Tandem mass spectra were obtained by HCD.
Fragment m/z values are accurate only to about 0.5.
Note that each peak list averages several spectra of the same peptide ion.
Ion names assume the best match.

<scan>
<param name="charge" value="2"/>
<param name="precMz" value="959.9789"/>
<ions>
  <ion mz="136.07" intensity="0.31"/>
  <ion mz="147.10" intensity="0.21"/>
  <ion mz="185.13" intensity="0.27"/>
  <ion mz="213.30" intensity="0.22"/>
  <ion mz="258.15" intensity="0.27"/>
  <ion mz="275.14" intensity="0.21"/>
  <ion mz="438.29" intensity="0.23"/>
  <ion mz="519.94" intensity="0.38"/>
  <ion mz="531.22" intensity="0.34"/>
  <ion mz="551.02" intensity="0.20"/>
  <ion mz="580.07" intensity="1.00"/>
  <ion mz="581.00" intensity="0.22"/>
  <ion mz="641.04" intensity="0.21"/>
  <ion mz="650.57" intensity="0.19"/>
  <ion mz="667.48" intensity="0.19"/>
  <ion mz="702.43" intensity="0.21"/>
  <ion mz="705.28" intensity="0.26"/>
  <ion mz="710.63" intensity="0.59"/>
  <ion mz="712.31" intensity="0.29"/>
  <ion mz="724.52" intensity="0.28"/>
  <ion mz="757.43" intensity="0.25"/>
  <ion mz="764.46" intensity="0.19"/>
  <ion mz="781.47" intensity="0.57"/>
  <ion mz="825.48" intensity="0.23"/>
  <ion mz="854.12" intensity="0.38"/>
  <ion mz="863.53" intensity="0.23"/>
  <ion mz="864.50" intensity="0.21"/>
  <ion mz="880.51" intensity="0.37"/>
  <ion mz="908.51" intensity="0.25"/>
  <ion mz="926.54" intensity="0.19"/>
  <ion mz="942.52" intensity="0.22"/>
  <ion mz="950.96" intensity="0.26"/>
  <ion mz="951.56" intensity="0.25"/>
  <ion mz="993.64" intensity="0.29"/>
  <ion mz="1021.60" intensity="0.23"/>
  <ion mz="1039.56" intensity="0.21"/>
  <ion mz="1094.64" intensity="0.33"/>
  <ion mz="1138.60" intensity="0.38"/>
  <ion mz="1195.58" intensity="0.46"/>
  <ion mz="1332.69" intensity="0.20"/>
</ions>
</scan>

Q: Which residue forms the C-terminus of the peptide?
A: Lysine, written K.

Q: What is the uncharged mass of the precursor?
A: Neutral mass: 1917.943 Da; formula: (m/z − 1.00728) × 2.

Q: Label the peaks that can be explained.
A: {"y1": 147.10, "y2": 275.14, "y3": 438.29, "y5": 667.48, "y6": 781.47, "y7": 880.51, "y8": 993.64, "y9": 1094.64, "y10": 1195.58, "y11": 1332.69, "y15 2+": 854.12, "b2": 213.30, "b7": 724.52, "b8": 825.48, "b9": 926.54, "b10": 1039.56, "b11": 1138.60, "y2-NH3": 258.15, "y6-NH3": 764.46, "y7-NH3": 863.53, "b9-H2O": 908.51, "b10-H2O": 1021.60, "a2": 185.13, "p-H2O 2+": 950.96, "immonium Y": 136.07}

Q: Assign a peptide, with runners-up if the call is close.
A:
1) IVSASEHTTLVNNDYQK (prob. 0.99)

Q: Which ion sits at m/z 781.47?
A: That peak, m/z 781.47, is y6: the last 6 residues (NNDYQK), charge 1+.

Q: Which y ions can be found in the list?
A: y1, y2, y3, y5, y6, y7, y8, y9, y10, y11 and y15.

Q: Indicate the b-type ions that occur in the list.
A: b2, b7, b8, b9, b10 and b11.